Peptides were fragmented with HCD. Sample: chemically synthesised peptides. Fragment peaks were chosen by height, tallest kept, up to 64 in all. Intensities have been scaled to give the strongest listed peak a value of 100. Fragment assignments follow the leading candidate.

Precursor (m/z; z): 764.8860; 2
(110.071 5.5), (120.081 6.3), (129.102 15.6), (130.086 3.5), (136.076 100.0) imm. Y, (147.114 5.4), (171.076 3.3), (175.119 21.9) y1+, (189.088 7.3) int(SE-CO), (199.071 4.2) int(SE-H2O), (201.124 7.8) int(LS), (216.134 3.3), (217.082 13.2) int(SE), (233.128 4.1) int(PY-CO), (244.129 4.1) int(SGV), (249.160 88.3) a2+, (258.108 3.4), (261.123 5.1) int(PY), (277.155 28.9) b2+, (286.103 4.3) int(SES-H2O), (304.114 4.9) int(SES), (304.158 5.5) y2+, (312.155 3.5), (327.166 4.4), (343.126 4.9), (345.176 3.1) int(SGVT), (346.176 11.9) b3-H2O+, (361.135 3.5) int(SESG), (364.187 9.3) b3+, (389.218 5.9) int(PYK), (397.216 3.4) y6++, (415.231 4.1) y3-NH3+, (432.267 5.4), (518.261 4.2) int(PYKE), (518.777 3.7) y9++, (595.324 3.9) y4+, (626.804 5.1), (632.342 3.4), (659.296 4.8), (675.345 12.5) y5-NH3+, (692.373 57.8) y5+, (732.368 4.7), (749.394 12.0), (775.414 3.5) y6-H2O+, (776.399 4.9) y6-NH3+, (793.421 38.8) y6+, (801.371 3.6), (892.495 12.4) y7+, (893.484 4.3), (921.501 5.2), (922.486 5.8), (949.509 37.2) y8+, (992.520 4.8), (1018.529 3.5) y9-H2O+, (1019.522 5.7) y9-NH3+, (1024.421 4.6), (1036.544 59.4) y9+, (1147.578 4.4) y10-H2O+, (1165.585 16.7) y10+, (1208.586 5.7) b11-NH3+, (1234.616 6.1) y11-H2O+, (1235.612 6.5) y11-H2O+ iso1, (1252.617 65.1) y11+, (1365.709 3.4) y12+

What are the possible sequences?
YLSESGVTPYKER
Est. probability: 99%